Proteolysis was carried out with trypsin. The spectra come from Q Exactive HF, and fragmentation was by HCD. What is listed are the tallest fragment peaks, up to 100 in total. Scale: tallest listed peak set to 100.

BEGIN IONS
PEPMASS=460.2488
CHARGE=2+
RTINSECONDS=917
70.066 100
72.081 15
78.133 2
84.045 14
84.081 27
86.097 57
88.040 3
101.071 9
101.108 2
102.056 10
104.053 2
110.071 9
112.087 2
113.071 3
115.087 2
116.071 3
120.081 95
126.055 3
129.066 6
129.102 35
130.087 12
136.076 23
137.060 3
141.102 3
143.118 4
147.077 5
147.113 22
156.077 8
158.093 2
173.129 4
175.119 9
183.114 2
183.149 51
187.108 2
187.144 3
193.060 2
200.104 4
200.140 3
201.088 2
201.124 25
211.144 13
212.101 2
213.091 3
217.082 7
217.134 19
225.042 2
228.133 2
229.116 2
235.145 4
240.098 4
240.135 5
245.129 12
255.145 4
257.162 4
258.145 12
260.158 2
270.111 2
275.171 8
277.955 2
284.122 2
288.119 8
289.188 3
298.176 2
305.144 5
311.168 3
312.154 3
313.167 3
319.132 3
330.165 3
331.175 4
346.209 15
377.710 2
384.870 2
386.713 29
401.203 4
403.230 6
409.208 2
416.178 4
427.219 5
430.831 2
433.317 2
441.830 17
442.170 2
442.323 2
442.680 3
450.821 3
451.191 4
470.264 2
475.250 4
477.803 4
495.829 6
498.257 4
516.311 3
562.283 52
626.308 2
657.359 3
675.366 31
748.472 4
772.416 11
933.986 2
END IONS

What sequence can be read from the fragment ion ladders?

The uncharged mass of the precursor at m/z 460.2488 (2+) is 918.483 Da.

y ladder, starting at 19.018 for water plus a proton, read from the C-terminus:
y1 147.113: +128.095 = K
y2 275.171: +128.058 = Q
y3 346.209: +71.038 = A
y4 475.250: +129.041 = E
y5 562.283: +87.033 = S
y6 675.366: +113.083 = L/I
y7 772.416: +97.050 = P
From the end of the y ladder to the whole peptide (MH+): 147.07 = F

matched_peptide = FPISEAQK; calculated_mass = 918.481 Da. The mass differences alone cannot distinguish L from I.

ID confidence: 0.99
Annotation:
mz,ion
70.066,imm P
84.045,imm E-H2O
84.081,imm K-NH3
86.097,imm L/I
101.071,imm Q
101.108,imm K
102.056,imm E
120.081,imm F
129.102,y1-H2O
130.087,y1-NH3
147.113,y1
173.129,internal IS-CO
183.114,internal IS-H2O
183.149,internal PI-CO
200.104,internal AQ
201.088,internal EA
201.124,internal IS
211.144,internal PI
217.082,internal SE
217.134,a2
245.129,b2
257.162,y2-H2O
258.145,y2-NH3
270.111,internal SEA-H2O
275.171,y2
288.119,internal SEA
298.176,internal PIS
312.154,internal ISE-H2O
330.165,internal ISE
346.209,y3
377.710,y7-H2O(2+)
386.713,y7(2+)
401.203,internal ISEA
416.178,internal SEAQ
427.219,internal PISE
475.250,y4
498.257,internal PISEA
562.283,y5
657.359,y6-H2O
675.366,y6
772.416,y7